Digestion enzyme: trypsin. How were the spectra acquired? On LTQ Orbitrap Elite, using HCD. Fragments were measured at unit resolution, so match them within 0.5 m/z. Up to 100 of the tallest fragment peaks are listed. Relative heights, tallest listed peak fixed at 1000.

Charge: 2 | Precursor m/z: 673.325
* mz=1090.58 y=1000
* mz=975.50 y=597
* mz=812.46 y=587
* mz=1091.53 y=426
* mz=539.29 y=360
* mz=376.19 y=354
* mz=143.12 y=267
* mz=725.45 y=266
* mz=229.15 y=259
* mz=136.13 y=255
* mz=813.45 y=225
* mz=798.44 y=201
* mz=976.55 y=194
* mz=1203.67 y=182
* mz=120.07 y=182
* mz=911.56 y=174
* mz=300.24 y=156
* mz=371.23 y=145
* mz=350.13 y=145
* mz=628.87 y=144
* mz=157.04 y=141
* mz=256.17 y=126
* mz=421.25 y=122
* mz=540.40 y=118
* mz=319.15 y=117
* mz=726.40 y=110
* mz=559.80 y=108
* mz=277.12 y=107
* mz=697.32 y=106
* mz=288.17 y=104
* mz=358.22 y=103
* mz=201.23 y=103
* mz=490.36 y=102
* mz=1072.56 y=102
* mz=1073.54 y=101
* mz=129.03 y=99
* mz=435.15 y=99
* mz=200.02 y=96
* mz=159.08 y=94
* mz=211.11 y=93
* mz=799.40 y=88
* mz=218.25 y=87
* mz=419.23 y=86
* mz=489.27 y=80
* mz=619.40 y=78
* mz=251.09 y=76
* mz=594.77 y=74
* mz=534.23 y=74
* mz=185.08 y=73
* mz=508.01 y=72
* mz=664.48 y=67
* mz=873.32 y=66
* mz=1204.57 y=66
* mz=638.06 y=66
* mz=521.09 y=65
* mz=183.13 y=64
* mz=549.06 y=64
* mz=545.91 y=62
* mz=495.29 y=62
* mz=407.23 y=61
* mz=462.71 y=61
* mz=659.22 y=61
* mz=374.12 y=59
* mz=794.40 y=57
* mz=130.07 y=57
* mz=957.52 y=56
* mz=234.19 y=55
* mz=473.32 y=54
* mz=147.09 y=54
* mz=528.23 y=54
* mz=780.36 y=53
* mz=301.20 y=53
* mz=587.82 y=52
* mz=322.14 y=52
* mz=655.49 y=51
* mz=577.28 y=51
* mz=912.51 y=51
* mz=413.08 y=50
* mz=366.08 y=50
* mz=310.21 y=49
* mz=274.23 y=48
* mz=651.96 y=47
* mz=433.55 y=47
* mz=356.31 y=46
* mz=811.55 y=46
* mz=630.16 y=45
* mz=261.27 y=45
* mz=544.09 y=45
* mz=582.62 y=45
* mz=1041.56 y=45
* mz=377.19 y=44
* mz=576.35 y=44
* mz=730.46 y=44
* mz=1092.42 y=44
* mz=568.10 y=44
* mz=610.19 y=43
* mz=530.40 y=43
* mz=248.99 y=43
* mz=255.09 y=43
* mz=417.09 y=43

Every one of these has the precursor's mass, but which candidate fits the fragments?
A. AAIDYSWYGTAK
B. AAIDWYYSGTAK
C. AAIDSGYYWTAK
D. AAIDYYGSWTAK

A: AAIDYSWYGTAK.

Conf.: confident
Peak annotations:
  136.13 imm(Y)
  143.12 b2
  147.09 y1
  159.08 imm(W)
  201.23 y2-NH3
  218.25 y2
  256.17 b3
  319.15 y3
  358.22 y4-H2O
  371.23 b4
  376.19 y4
  377.19 y4 M+1
  534.23 b5
  539.29 y5
  540.40 y5 M+1
  628.87 y11-H2O++
  725.45 y6
  726.40 y6 M+1
  794.40 y7-H2O
  812.46 y7
  813.45 y7 M+1
  957.52 y8-H2O
  975.50 y8
  976.55 y8 M+1
  1072.56 y9-H2O
  1090.58 y9
  1091.53 y9 M+1
  1203.67 y10
  1204.57 y10 M+1